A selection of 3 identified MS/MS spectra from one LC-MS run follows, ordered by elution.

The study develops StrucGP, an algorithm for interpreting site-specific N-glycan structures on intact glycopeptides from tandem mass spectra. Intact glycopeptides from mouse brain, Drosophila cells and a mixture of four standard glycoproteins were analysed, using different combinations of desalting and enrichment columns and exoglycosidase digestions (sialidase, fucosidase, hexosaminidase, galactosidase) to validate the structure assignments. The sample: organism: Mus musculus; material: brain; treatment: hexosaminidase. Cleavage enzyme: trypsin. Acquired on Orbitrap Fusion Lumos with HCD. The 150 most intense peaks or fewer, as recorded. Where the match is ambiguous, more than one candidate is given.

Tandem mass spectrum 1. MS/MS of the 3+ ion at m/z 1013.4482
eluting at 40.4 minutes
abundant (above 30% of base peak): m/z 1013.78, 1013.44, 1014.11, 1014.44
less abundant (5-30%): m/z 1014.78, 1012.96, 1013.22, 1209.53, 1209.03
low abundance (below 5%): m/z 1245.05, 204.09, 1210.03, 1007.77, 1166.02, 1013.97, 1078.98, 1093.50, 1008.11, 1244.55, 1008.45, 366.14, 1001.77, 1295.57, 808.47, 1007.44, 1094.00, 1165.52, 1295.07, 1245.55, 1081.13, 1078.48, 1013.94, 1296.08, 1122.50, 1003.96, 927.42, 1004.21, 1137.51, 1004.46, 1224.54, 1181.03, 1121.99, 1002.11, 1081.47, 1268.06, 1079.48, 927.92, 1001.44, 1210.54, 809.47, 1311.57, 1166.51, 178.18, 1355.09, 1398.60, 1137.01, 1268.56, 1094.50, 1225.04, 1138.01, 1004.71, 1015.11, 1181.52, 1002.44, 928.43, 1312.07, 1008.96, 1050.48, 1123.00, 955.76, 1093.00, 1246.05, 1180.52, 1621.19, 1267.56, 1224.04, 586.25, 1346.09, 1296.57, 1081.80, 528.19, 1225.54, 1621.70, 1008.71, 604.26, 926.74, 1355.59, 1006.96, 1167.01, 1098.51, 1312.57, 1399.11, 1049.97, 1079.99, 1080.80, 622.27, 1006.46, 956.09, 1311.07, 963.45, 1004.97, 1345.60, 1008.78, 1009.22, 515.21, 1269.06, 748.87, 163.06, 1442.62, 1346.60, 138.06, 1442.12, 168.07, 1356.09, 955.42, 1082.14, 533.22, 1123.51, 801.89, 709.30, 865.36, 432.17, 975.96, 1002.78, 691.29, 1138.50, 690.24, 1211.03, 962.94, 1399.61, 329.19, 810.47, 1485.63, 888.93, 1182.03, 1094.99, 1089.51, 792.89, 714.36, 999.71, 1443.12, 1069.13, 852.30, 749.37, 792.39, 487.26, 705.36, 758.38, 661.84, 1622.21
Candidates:
#1 SSSSTTASSSPSTVVHSAHSEAADSTEMGDK, fairly confident
Interpreted peaks:
  1013.78 prec+++ M+1
  1013.44 prec+++
  1014.11 prec+++ M+2
  1014.44 prec+++ M+3
  1209.53 y24++ M+1
  1209.03 y24++
  1245.05 y25++ M+1
  1210.03 y24++ M+2
  1007.77 prec-H2O+++ M+1
  1166.02 y23++ M+1
  1078.98 y21++ M+1
  1008.11 prec-H2O+++ M+2
  1244.55 y25++
  1008.45 prec-H2O+++ M+3
  1295.57 b27++ M+1
  1007.44 prec-H2O+++
  1165.52 y23++
  1295.07 b27++
  1245.55 y25++ M+2
  1078.48 y21++
  1296.08 b27++ M+2
  1122.50 y22++ M+1
  1121.99 y22++
  1079.48 y21++ M+2
  1210.54 y24++ M+3
  1166.51 y23++ M+2
  1268.56 b14+ M+1
  1123.00 y22++ M+2
  955.76 y29+++ M+1
  1246.05 y25++ M+3
  1267.56 b14+
  1346.09 y27++ M+1
  1296.57 b27++ M+3
  604.26 b7-H2O+
  1167.01 y23++ M+3
  1079.99 y21++ M+3
  622.27 b7+
  956.09 y29+++ M+2
  1345.60 y27++
  1346.60 y27++ M+2
  955.42 y29+++
  533.22 b6-H2O+
  1123.51 y22++ M+3
  709.30 b8+
  865.36 b10-H2O+
  432.17 b5-H2O+
  691.29 b8-H2O+

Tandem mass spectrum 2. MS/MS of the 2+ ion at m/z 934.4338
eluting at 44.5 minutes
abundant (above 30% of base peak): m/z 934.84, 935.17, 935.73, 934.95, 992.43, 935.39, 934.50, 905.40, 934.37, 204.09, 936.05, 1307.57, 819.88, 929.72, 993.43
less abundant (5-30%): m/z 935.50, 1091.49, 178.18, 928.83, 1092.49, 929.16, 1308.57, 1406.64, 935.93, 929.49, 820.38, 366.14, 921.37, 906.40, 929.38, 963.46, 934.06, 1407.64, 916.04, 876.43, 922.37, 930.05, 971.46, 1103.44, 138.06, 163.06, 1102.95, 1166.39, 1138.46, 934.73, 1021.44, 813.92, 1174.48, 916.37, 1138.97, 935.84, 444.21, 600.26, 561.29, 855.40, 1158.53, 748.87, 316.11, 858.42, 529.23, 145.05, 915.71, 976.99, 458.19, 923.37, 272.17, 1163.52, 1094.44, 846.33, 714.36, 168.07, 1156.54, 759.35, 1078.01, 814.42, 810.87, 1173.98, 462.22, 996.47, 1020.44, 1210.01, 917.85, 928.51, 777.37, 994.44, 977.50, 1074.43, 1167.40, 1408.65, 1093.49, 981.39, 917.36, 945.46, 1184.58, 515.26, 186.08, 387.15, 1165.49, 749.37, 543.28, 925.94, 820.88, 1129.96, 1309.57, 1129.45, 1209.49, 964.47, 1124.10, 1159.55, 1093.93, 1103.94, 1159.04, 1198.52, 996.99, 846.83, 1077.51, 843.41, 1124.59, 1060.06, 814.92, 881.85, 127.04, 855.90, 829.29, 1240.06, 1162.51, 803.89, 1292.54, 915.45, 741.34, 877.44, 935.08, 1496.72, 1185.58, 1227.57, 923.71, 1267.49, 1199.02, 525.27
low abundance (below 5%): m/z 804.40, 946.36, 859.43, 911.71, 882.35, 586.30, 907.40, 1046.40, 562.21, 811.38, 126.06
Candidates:
#1 SSTSVVSEVSPSSETDNR, fairly confident
Interpreted peaks:
  992.43 y9+
  905.40 y8+
  1307.57 y12+
  993.43 y9+ M+1
  1091.49 y10+
  1092.49 y10+ M+1
  1308.57 y12+ M+1
  1406.64 y13+
  906.40 y8+ M+1
  963.46 b10+
  1407.64 y13+ M+1
  876.43 b9+
  444.21 b5-H2O+
  561.29 b6+
  858.42 b9-H2O+
  759.35 b8-H2O+
  462.22 b5+
  777.37 b8+
  994.44 y9+ M+2
  1408.65 y13+ M+2
  1093.49 y10+ M+2
  945.46 b10-H2O+
  749.37 a8+
  543.28 b6-H2O+
  1309.57 y12+ M+2
  964.47 b10+ M+1
  877.44 b9+ M+1
  859.43 b9-H2O+ M+1
  907.40 y8+ M+2

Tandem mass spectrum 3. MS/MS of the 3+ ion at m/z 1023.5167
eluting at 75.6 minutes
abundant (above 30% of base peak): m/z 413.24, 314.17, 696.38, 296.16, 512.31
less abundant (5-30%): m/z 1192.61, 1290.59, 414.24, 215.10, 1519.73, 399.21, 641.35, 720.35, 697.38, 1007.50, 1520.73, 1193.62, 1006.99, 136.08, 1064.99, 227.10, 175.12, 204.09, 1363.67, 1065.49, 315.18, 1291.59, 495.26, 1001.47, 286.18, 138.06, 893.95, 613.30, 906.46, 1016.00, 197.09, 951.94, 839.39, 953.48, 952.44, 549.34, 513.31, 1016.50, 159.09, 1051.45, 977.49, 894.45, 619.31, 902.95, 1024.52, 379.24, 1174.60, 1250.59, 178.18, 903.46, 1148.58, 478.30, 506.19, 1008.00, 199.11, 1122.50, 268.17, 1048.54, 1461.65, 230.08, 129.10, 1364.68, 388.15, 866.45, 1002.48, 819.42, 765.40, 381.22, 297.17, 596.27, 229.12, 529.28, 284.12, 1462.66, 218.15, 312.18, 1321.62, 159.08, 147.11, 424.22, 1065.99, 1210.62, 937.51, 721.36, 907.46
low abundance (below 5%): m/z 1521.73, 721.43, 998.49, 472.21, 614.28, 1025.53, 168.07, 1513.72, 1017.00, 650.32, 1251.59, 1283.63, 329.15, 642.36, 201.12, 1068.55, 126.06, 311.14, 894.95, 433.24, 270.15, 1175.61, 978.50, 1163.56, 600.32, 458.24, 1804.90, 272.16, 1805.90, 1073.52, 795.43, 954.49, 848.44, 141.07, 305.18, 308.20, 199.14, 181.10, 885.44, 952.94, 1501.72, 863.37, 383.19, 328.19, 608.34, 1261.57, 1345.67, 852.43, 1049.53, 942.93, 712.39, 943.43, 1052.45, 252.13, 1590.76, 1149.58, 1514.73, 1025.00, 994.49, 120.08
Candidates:
#1 SALWAAQSDAPPLAVAPTASDAASVTGEQASK, fairly confident
Interpreted peaks:
  1519.73 y16+
  720.35 y7+
  1520.73 y16+ M+1
  1001.47 b10+
  906.46 y9+
  159.09 immonium W
  977.49 y10+
  619.31 y6+
  1250.59 y13+
  1048.54 y11+
  129.10 y1-H2O+
  1002.48 b10+ M+1
  819.42 y8+
  529.28 b5+
  1321.62 y14+
  159.08 b2+
  147.11 y1+
  721.36 y7+ M+1
  907.46 y9+ M+1
  1521.73 y16+ M+2
  1251.59 y13+ M+1
  433.24 y4+
  978.50 y10+ M+1
  1163.56 y12+
  600.32 b6+
  458.24 b4+
  272.16 b3+
  141.07 b2-H2O+
  305.18 y3+
  1501.72 y16-H2O+
  1049.53 y11+ M+1
  1590.76 y17+